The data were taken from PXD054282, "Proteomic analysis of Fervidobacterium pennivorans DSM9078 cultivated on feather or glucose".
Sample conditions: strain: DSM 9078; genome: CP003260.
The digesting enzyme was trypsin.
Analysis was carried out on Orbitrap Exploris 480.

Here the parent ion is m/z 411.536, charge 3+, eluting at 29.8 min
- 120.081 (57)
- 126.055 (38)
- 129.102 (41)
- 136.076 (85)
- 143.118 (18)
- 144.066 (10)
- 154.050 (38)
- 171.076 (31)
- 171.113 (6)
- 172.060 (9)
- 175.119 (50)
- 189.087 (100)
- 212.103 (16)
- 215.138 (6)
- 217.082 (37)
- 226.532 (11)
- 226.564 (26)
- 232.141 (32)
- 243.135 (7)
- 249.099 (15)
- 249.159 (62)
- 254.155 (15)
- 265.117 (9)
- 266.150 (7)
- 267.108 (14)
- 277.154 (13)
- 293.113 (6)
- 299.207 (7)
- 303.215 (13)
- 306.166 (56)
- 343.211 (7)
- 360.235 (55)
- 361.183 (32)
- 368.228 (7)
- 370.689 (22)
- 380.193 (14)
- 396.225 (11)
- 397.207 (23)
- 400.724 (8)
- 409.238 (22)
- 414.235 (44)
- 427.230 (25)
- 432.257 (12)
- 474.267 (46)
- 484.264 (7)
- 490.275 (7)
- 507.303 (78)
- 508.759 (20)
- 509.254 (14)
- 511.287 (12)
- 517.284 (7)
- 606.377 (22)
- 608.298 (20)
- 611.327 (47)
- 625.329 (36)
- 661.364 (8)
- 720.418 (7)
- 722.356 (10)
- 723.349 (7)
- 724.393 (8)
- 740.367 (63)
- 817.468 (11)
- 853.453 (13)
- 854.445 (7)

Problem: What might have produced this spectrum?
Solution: SEYIEHIEGR - 99%

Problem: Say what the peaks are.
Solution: 175.119 y1 +R, 232.141 y2 +G, 361.183 y3 +E, 474.267 y4 +I, 611.327 y5 +H, 306.166 y5^2+, 740.367 y6 +E, 370.689 y6^2+, 853.453 y7 +I, 427.230 y7^2+, 508.759 y8^2+ +Y, 217.082 b2 +SE, 722.356 y6-18, 723.349 y6-17, 189.087 a2, 215.138 int. IE-28, 243.135 int. IE, 249.099 int. EH-18, 249.159 int. YI-28, 265.117 int. EY-28, 267.108 int. EH, 277.154 int. YI, 293.113 int. EY, 380.193 int. IEH, 136.076 imm. Y
Likely co-fragmented peptide: KGLDPNVFGKR, charge 3, m/z 410.90; its peaks: 299.207 b3, 303.215 y2, 360.235 y3, 414.235 b4, 507.303 y4, 511.287 b5, 606.377 y5, 625.329 b6, 720.418 y6, 817.468 y7